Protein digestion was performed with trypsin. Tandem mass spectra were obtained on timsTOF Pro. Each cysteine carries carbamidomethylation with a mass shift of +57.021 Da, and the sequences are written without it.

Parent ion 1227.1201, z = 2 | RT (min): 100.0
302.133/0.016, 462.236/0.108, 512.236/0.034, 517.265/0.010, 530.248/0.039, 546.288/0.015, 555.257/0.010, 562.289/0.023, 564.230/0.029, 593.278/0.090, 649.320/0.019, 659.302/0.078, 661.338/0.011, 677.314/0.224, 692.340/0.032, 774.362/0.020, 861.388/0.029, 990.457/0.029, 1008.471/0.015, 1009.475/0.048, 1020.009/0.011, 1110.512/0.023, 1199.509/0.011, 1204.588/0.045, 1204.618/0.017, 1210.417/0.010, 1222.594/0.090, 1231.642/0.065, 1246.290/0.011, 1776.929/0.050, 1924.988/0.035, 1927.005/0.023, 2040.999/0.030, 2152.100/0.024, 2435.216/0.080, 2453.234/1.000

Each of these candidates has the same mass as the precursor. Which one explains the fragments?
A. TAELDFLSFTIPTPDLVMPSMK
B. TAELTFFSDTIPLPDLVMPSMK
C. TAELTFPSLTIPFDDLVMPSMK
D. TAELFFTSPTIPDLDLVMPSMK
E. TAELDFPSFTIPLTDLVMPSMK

E (TAELDFPSFTIPLTDLVMPSMK).

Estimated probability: 99%
Assigned peaks: b(3)+ at 302.133; y(4)+ at 462.236; b(5)-H2O+ at 512.236; b(5)+ at 530.248; int PSFTI at 546.288; y(5)+ at 593.278; a(6)+ at 649.320; b(6)-H2O+ at 659.302; b(6)+ at 677.314; y(6)+ at 692.340; b(7)+ at 774.362; b(8)+ at 861.388; b(9)-H2O+ at 990.457; b(9)+ at 1008.471; y(18)++ at 1020.009; b(11)-H2O+ at 1204.588; b(11)+ at 1222.594; y(11)+ at 1231.642; y(16)+ at 1776.929; y(19)+ at 2152.100; precursor+ at 2453.234